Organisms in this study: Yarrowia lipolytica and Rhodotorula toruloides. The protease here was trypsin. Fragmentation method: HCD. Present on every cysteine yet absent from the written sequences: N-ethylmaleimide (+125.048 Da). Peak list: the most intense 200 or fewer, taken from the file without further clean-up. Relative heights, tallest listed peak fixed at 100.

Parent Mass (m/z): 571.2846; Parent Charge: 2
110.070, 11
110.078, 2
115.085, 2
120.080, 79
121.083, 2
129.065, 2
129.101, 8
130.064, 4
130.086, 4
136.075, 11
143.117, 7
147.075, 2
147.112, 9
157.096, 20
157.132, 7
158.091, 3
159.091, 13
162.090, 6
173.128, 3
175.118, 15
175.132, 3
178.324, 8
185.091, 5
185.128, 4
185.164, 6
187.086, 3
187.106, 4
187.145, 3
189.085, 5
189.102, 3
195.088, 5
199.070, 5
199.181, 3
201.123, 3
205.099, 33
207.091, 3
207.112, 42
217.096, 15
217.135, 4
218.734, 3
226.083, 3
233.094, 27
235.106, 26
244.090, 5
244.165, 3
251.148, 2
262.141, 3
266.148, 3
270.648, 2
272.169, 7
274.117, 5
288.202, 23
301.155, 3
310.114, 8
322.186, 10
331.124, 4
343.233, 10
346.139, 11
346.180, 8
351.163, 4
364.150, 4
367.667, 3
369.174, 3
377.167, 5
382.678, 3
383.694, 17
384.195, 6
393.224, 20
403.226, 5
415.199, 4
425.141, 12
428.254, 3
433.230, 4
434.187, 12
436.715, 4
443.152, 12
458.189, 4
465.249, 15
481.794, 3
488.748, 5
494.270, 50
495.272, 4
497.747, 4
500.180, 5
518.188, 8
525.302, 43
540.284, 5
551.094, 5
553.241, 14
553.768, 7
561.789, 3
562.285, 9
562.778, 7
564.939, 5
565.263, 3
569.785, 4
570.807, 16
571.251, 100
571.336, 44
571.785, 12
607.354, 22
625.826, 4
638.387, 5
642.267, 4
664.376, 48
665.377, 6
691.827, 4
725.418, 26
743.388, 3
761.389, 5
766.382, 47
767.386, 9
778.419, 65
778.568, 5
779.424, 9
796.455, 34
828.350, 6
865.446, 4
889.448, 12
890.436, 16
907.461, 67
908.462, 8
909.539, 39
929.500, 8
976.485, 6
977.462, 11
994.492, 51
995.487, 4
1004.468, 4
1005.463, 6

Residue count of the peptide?
Residues: 10.

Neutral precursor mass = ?
1140.555 Da, which is the difference m/z − 1.00728 multiplied by 2.

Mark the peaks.
* 120.080 = Imm-F
* 907.461 = y8
* 778.419 = y7
* 994.492 = y9
* 494.270 = y4
* 664.376 = y6
* 207.112 = a2
* 235.106 = b2
* 607.354 = y5
* 393.224 = y3
* 890.436 = y8-NH3
* 217.096 = b2-H2O
* 175.118 = y1
* 889.448 = y8-H2O
* 346.139 = b3-H2O
* 977.462 = y9-NH3
* 322.186 = y2
* 779.424 = y7 13C
* 908.462 = y8 13C
* 518.188 = b5-NH3
* 665.377 = y6 13C
* 976.485 = y9-H2O
* 761.389 = y7-NH3
* 244.090 = int EN
* 488.748 = y9-H2O(2+)
* 331.124 = int SEN
* 495.272 = y4 13C
* 995.487 = y9 13C
* 497.747 = y9(2+)
* 364.150 = b3
* 158.091 = y1-NH3
* 226.083 = int EN-H2O
* 121.083 = Imm-F 13C

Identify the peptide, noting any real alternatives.
FSENGLTAFR
Confidence: very high, 99%

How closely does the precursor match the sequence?
m/z calculated: 571.2855. Resulting error: -1.5 ppm.

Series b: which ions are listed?
b2 and b3.

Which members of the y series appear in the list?
y1, y2, y3, y4, y5, y6, y7, y8 and y9.

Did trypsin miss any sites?
Missed sites: 0.